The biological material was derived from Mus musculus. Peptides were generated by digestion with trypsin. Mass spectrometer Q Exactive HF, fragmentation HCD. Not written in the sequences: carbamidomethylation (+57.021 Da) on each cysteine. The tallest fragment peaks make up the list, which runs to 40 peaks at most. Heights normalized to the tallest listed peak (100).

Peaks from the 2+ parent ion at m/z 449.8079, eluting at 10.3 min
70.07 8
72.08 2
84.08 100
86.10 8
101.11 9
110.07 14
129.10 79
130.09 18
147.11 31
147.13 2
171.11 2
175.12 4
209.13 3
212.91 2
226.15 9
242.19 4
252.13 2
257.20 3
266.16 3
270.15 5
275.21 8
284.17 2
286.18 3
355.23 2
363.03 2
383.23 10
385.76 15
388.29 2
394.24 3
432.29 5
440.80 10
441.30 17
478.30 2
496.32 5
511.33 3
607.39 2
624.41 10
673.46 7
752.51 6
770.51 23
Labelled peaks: 70.07 is immonium P; 84.08 is immonium K-NH3; 86.10 is immonium L/I; 101.11 is a1; 129.10 is y1-H2O; 130.09 is y1-NH3; 147.11 is y1; 209.13 is b2-NH3; 226.15 is b2; 242.19 is internal LK; 252.13 is internal PTA-H2O; 257.20 is y2-H2O; 270.15 is internal PTA; 275.21 is y2; 286.18 is internal TAL; 383.23 is internal PTAL; 385.76 is y7++; 388.29 is y3; 440.80 is precursor-H2O++; 441.30 is precursor-NH3++; 496.32 is internal PTALL; 511.33 is b5; 607.39 is b6-NH3; 624.41 is b6; 673.46 is y6; 752.51 is b7; 770.51 is y7
Rank 1: KPTALLKK, almost certain
Modifications: none
Elemental formula: C42H79N11O10
Mass error: +0.1 ppm
Share of listed intensity explained: 90%
Bonds covered: 5 of 7
Protein match: Titin (Ttn, A2ASS6)
Species: Mus musculus
Measured neutral mass: 897.601 Da
Residues whose order the peaks leave open: T3-L5